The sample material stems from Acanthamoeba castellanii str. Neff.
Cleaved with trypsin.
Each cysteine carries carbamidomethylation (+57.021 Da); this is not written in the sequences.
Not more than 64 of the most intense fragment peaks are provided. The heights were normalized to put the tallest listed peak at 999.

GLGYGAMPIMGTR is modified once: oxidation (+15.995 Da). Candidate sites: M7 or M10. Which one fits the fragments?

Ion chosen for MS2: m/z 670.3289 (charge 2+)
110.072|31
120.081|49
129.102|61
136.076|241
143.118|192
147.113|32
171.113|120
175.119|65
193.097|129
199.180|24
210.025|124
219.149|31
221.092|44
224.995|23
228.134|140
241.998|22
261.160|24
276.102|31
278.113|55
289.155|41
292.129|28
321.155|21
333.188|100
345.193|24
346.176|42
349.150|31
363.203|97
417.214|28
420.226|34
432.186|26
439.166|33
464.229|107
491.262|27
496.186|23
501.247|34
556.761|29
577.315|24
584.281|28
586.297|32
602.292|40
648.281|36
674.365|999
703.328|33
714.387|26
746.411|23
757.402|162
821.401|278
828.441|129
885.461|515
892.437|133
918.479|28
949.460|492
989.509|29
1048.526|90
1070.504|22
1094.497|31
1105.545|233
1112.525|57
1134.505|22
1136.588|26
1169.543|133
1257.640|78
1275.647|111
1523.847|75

Result: site M7, GLGYGAM[Oxidation]PIMGTR. The modification must be on M7, not on M10, to fit y4 at 464.229, y5 at 577.315 and y6 at 674.365.

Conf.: almost certain, 99%
Peak assignments:
m/z 175.119: y1
m/z 333.188: y3
m/z 464.229: y4
m/z 577.315: y5
m/z 674.365: y6
m/z 821.401: y7
m/z 892.437: y8
m/z 949.460: y9
m/z 1112.525: y10
m/z 556.761: y10²⁺
m/z 1169.543: y11
m/z 171.113: b2
m/z 228.134: b3
m/z 757.402: y7-CH4SO
m/z 828.441: y8-CH4SO
m/z 885.461: y9-CH4SO
m/z 1048.526: y10-CH4SO
m/z 1105.545: y11-CH4SO
m/z 501.247: b6-H2O
m/z 602.292: b7-CH4SO
m/z 648.281: b7-H2O
m/z 143.118: a2
m/z 193.097: int(GY-CO)
m/z 221.092: int(GY)
m/z 276.102: int(GAM[Oxidation])
m/z 278.113: int(GYG)
m/z 292.129: int(YGA)
m/z 349.150: int(GYGA)
m/z 439.166: int(YGAM[Oxidation])
m/z 136.076: imm Y